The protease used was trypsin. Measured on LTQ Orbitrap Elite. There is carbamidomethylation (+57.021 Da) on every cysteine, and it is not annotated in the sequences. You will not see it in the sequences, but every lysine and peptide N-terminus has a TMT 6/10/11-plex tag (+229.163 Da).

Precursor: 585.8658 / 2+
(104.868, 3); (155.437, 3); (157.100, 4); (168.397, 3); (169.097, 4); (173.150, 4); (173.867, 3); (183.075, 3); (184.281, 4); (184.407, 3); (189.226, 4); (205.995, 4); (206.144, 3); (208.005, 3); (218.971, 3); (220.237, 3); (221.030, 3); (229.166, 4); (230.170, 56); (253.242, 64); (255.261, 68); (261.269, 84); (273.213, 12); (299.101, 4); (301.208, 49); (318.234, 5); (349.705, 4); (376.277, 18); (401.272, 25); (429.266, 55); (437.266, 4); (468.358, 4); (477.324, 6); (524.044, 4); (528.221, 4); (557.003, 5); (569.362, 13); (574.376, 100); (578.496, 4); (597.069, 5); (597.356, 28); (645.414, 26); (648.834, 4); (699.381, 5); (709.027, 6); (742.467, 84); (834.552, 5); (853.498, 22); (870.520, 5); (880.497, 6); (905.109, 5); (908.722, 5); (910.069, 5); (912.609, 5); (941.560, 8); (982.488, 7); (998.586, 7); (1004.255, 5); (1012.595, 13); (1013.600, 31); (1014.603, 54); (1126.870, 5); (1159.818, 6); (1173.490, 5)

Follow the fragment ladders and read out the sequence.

Precursor m/z = 585.8658, charge = 2+, neutral mass = 1169.717 Da.

y ions: C-terminus first, starting mass water plus a proton (19.018):
y1 376.277: +357.259 = K(+229.16)
y2 477.324: +101.047 = T
y3 574.376: +97.052 = P
y4 645.414: +71.038 = A
y5 742.467: +97.053 = P
y6 870.520: +128.053 = Q
Step from the final y ion to the whole peptide (MH+): 300.20 = A with the terminal +229.16

b series read N-terminus first; origin at a proton (1.007):
b1 301.208: +300.201 = A with the terminal +229.16
b2 429.266: +128.058 = Q
b4 597.356: +168.090 = tentatively A + P, order unknown
From the final b ion to the whole peptide (MH+ minus water): 555.36 = residues not identified by this step

AQPAPTK matches; calculated mass 1169.717 Da.

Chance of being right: 99%
Annotated peaks: 169.10: int. PA | 230.17: intact tag | 273.21: a1+ | 301.21: b1+ | 376.28: y1+ | 401.27: a2+ | 429.27: b2+ | 477.32: y2+ | 569.36: a4+ | 574.38: y3+ | 597.36: b4+ | 645.41: y4+ | 742.47: y5+ | 853.50: y6-NH3+ | 870.52: y6+